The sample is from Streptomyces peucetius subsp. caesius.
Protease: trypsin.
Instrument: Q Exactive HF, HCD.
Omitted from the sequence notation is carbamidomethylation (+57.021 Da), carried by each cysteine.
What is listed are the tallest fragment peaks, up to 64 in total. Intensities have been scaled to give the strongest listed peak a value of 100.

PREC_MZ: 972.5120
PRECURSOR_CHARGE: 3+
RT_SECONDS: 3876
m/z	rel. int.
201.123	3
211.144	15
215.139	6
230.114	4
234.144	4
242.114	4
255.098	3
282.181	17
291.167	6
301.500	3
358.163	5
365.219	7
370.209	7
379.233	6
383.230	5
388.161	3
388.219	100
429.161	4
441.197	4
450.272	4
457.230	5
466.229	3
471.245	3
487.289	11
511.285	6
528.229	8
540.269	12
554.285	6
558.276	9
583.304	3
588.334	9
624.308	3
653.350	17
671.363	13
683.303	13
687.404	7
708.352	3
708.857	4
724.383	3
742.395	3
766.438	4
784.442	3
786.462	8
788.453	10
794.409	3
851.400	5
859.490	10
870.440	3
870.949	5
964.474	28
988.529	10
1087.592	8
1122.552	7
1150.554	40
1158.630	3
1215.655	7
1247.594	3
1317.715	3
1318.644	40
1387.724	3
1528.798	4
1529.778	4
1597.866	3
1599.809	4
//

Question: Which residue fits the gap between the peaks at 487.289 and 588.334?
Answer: The spacing comes out at 101.045. That corresponds to threonine (T), residue mass 101.048.

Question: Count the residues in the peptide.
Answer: 29 amino acid residues.

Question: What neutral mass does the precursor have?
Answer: 2914.514 Da, obtained as 3 × (m/z − 1.00728).

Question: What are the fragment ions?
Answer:
201.123: internal TV
211.144: internal PL
230.114: internal ATG
234.144: y2+
242.114: internal PGS
255.098: b2-H2O+
282.181: internal PAL
291.167: y3+
370.209: y4-H2O+
379.233: internal PAPL
383.230: internal PLAT
388.219: y4+
429.161: b4-H2O+
450.272: internal PAPLA
487.289: y5+
511.285: internal PLATGA
528.229: b5-H2O+
588.334: y6+
624.308: b11++
683.303: b6+
687.404: y7+
708.352: b13++
708.857: b13++ M+1
742.395: y16-NH3++
788.453: y8+
851.400: b8+
859.490: y9+
870.440: b17-H2O++
870.949: b17-H2O++ M+1
964.474: b9+
988.529: y10+
1087.592: y11+
1122.552: a10+
1150.554: b10+
1158.630: y12+
1215.655: y13+
1247.594: b11+
1318.644: b12+
1387.724: y15+
1528.798: b14+
1597.866: y17+
1599.809: b15+

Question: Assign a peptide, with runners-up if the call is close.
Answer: (+42.01)-TESSVHPALWPAPLATGAVEATVTVPGSK
Match confidence: very high, 99%

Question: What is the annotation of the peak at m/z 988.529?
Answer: Identity of m/z 988.529: y10+ - the last 10 residues (EATVTVPGSK), charge 1+.

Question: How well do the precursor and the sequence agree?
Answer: The calculated m/z comes out at 972.5098, for an error of +2.2 ppm.

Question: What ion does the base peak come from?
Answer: The peak at m/z 388.219 belongs to y4+, i.e. the last 4 residues (PGSK), charge 1+.

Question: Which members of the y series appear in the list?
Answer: y2, y3, y4, y5, y6, y7, y8, y9, y10, y11, y12, y13, y15 and y17.